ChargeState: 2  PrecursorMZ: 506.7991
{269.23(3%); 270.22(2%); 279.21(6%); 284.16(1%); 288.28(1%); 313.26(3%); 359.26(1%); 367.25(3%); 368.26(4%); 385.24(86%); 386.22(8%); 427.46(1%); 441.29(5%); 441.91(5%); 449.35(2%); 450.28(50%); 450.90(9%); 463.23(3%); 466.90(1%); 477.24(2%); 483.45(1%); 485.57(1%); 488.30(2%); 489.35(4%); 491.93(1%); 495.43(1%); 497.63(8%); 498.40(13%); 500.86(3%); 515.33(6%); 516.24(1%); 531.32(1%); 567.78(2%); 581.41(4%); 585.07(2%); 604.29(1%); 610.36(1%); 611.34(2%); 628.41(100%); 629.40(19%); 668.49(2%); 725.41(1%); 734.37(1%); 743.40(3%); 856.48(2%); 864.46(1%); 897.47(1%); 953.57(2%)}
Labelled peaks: 628.41 is y6, 743.40 is y7, 385.24 is b3, 581.41 is b5, 441.29 is b8(2+), 367.25 is b3-H2O, 368.26 is b3-NH3, 386.22 is b3 isotope, 629.40 is y6 isotope
ID: RLDPVSGRL (high)
Modified residues: none | Chemical formula: C43H77N15O13 | Calculated mass: 1011.5825 Da | Error: +1.1 ppm | Share of listed intensity explained: 61% | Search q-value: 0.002 | Protein: Protocadherin Fat 4 (FAT4, Q6V0I7) | Protein's organism: Homo sapiens | Residues the ladder does not order: R1-L2, P4-V5, S6-R8

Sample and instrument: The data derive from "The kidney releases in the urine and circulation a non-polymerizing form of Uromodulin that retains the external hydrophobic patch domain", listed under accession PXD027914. Species of origin: Homo sapiens. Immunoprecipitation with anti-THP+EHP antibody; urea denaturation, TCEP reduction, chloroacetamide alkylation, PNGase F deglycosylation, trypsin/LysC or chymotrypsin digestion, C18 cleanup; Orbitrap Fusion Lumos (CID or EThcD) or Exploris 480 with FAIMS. The sample: method: Orbitrap Fusion Lumos, chymotrypsin digest, CID. The protein sample was treated with chymotrypsin for digestion. Fragmentation was carried out by CID. MS2 resolution: low (0.5 m/z tolerance).